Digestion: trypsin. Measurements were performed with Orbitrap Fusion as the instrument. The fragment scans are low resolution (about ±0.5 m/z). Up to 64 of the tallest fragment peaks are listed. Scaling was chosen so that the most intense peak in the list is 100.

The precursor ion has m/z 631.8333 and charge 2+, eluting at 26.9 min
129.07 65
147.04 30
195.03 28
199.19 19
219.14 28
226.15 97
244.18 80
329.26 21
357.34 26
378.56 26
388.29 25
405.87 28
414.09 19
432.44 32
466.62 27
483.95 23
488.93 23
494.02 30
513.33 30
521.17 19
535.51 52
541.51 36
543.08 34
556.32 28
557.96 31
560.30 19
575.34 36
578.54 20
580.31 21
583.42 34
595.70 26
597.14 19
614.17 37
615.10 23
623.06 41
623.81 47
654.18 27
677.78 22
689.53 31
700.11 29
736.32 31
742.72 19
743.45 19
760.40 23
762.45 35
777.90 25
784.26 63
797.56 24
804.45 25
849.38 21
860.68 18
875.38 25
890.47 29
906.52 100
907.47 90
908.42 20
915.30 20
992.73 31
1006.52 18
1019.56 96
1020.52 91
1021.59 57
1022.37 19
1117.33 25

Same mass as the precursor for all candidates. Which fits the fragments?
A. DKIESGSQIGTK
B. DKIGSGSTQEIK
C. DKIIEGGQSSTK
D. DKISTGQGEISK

Answer B: DKIGSGSTQEIK. Count the b and y ions that match: 6 for A, 9 for B, 5 for C and 5 for D.

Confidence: 98%
Fragment ions:
- y9, 906.52
- b2-H2O, 226.15
- y10, 1019.56
- b2, 244.18
- y1-H2O, 129.07
- precursor-NH3++, 623.81
- precursor-H2O++, 623.06
- y7, 762.45
- y1, 147.04
- b3, 357.34
- y8, 849.38
- a3, 329.26